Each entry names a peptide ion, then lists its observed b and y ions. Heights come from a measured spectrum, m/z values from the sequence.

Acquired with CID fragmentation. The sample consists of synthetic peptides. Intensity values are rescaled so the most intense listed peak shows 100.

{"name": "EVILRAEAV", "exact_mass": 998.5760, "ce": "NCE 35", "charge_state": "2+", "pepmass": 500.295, "mz": [189.123,229.118,273.156,318.166,329.698,342.202,386.240,389.203,406.237,435.774,441.756,455.286,545.304,611.388,658.388,682.425,771.472,811.467,870.541,882.504], "height": [82,27,1,11,2,15,44,23,3,1,100,10,90,12,63,9,72,48,1,33], "assignment": ["y2","b2","y5^2","y3","y6^2","b3","y7^2","y4","b7^2","y8^2","b8^2","b4","y5","b5","y6","b6","y7","b7","y8","b8"]}

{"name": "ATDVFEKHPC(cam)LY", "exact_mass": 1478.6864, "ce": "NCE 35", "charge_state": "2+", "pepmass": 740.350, "mz": [288.119,295.165,387.187,396.200,409.205,455.196,464.730,513.256,534.256,552.249,593.271,596.795,649.814,654.308,663.298,689.308,704.832,791.393,817.403,928.452,946.445,1025.505,1093.514,1185.536,1192.582,1307.609], "height": [16,2,14,1,1,7,2,2,11,100,57,29,84,28,14,17,12,4,41,15,34,4,58,2,4,4], "assignment": ["b3","y2","b4","b7^2","y6^2","y3","b8^2","b9^2","b5","y4","b10^2","y9^2","b11^2","y10^2","b6","y5","y11^2","b7","y6","b8","y7","b9","y8","b10","y9","y10"]}

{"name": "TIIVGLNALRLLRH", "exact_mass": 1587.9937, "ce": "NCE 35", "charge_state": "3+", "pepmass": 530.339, "mz": [156.077,213.135,215.139,312.178,328.223,347.727,404.269,425.262,427.292,439.788,484.313,496.809,538.346,553.351,597.397,631.396,694.447,711.440,717.469,744.480,782.477,878.568,895.561,1051.662,1164.746,1261.785], "height": [1,2,41,1,23,3,3,1,14,2,3,12,3,17,1,100,1,1,13,2,1,1,1,1,1,1], "assignment": ["y1","y3^2","b2","y2","b3","y5^2","y6^2","y3","b4","y7^2","b5","y8^2","y4","y9^2","b6","y11^2","y5","b7","b13^2","y13^2","b8","y7","b9","b10","b11","y11"]}

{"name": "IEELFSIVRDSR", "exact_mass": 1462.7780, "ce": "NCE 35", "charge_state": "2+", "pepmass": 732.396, "mz": [243.134,262.151,372.177,373.219,377.178,416.735,485.261,490.270,533.279,544.311,546.812,611.333,632.329,632.347,645.340,675.854,719.361,745.432,832.445,832.464,931.513,979.532,1087.615,1092.616,1202.642,1221.659,1289.674], "height": [2,40,2,1,1,1,1,1,1,1,9,19,1,1,1,1,1,1,2,2,1,1,2,1,100,1,2], "assignment": ["b2","y2","b3","y6^2","y3","y7^2","b4","y8^2","y4","b9^2","y9^2","y10^2","b5","y5","b11^2","y11^2","b6","y6","b7","y7","b8","y8","b9","y9","b10","y10","b11"]}

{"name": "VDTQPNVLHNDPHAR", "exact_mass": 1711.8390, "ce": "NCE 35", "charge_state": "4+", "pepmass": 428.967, "mz": [128.410,175.119,192.111,199.103,215.103,237.117,240.638,246.156,298.151,316.150,320.498,353.521,355.172,383.215,391.535,423.702,423.886,444.209,466.573,480.244,480.268,489.904,500.255,502.762,513.583,529.778,538.597,541.262,559.783,586.800,595.295,617.297,635.326,655.305,699.355,709.338,754.373,846.397,867.457,959.481,1004.516,1118.559], "height": [1,1,4,1,6,1,100,4,1,1,1,1,1,7,1,1,1,2,2,5,5,1,40,1,1,1,13,1,1,1,1,54,24,1,1,1,1,1,1,1,1,1], "assignment": ["y3^3","y1","y3^2","y5^3","b2","y6^3","y4^2","y2","y5^2","b3","y8^3","y9^3","y6^2","y3","y10^3","y7^2","y11^3","b4","y12^3","y8^2","y4","b13^3","y13^3","b9^2","b14^3","y9^2","y14^3","b5","b10^2","y10^2","y5","b11^2","y11^2","b6","y12^2","y6","b7","y7","b8","y8","b9","b10"]}

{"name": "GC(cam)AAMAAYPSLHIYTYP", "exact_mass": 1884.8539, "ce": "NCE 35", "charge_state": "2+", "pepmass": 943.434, "mz": [279.134,289.096,360.134,380.182,491.174,497.256,543.245,562.211,627.314,633.248,656.329,672.315,698.351,753.847,793.388,796.312,799.390,804.371,834.908,893.364,906.472,980.396,993.504,1090.557,1093.480,1230.539,1253.620,1324.657,1343.624,1395.694,1506.687,1526.735,1597.772,1607.734,1668.809,1770.798], "height": [3,1,3,3,4,1,2,9,1,19,2,1,1,3,5,77,1,60,1,4,1,2,3,100,5,3,39,19,7,13,19,6,1,21,1,3], "assignment": ["y2","b3","b4","y3","b5","y8^2","y4","b6","y10^2","b7","y5","b13^2","y12^2","b14^2","y6","b8","y14^2","b15^2","y15^2","b9","y7","b10","y8","y9","b11","b12","y10","y11","b13","y12","b14","y13","y14","b15","y15","b16"]}